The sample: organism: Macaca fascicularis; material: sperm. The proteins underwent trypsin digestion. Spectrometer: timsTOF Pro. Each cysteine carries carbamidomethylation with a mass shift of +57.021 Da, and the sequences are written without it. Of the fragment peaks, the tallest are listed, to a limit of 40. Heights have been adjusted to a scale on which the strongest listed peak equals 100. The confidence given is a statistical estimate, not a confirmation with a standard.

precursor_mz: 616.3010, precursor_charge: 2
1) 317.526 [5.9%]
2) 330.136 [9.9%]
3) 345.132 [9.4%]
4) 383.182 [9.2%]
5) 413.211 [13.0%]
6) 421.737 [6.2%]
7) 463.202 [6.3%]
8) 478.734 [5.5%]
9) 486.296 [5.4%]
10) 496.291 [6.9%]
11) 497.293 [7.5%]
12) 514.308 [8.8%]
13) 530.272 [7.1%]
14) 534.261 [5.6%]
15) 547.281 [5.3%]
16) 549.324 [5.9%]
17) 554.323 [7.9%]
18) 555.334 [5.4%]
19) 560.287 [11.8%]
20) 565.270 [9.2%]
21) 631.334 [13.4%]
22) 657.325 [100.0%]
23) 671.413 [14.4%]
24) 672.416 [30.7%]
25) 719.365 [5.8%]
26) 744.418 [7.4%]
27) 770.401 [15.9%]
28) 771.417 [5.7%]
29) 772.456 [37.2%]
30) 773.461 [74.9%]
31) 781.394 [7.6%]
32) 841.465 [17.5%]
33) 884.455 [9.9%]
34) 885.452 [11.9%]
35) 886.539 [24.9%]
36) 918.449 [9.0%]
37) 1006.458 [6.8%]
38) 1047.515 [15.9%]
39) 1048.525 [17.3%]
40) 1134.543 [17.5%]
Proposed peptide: PSYNIPFHEK, 99%
Mods: none
Chemical formula: C58H82N14O16
Monoisotopic mass: 1230.6033 Da
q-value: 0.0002
Cleavage: one end was not made by the enzyme
Order taken from the database: E9-K10
Matched peaks:
1) 317.526 [5.9%] unassigned
2) 330.136 [9.9%] b3-18
3) 345.132 [9.4%] unassigned
4) 383.182 [9.2%] unassigned
5) 413.211 [13.0%] y3
6) 421.737 [6.2%] unassigned
7) 463.202 [6.3%] unassigned
8) 478.734 [5.5%] b8^2+
9) 486.296 [5.4%] unassigned
10) 496.291 [6.9%] unassigned
11) 497.293 [7.5%] unassigned
12) 514.308 [8.8%] unassigned
13) 530.272 [7.1%] unassigned
14) 534.261 [5.6%] b9-18^2+
15) 547.281 [5.3%] unassigned
16) 549.324 [5.9%] unassigned
17) 554.323 [7.9%] unassigned
18) 555.334 [5.4%] unassigned
19) 560.287 [11.8%] y4
20) 565.270 [9.2%] unassigned
21) 631.334 [13.4%] unassigned
22) 657.325 [100.0%] y5
23) 671.413 [14.4%] unassigned
24) 672.416 [30.7%] unassigned
25) 719.365 [5.8%] unassigned
26) 744.418 [7.4%] unassigned
27) 770.401 [15.9%] y6
28) 771.417 [5.7%] unassigned
29) 772.456 [37.2%] unassigned
30) 773.461 [74.9%] unassigned
31) 781.394 [7.6%] unassigned
32) 841.465 [17.5%] unassigned
33) 884.455 [9.9%] y7
34) 885.452 [11.9%] unassigned
35) 886.539 [24.9%] unassigned
36) 918.449 [9.0%] unassigned
37) 1006.458 [6.8%] unassigned
38) 1047.515 [15.9%] y8
39) 1048.525 [17.3%] y8 isotope
40) 1134.543 [17.5%] y9